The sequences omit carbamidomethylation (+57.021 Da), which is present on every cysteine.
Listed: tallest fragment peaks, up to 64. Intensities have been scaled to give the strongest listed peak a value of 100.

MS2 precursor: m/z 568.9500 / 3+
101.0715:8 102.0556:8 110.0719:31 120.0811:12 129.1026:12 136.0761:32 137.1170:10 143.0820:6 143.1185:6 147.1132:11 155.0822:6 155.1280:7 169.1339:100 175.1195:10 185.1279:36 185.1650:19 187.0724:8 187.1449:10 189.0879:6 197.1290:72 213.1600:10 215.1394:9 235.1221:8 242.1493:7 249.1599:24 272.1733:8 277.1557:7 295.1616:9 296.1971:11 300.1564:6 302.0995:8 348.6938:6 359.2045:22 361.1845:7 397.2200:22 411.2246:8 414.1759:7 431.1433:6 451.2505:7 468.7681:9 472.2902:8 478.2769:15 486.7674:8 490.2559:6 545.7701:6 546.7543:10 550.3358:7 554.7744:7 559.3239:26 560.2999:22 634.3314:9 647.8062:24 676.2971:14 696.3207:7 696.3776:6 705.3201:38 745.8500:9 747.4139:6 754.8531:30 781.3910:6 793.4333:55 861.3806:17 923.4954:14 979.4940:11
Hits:
#1 PVVDGEEGEPHSISPR - 0.90
PTMs: none | Cleavages seen: 12 of 15 | Taxon: Homo sapiens | Order taken from the database: P1-V2, G5-E6, G8-E9
Fragment assignments:
169.13: a2
197.13: b2
793.43: y7
705.32: y13++
110.07: immonium H
754.85: y14++
559.32: y5
647.81: y12++
359.20: y3
397.22: y7++
296.20: b3
979.49: y9
175.12: y1
745.85: y14-H2O++
187.07: internal-GE
302.10: internal-DGE
411.22: b4
272.17: y2
102.06: immonium E
472.29: y4
696.32: y13-H2O++
554.77: y10++
696.38: y6
431.14: internal-DGEE
348.69: y6++
545.77: y10-H2O++
490.26: y9++

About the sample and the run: The analysed material came from Homo sapiens. The digestion used trypsin. Frag. method: HCD.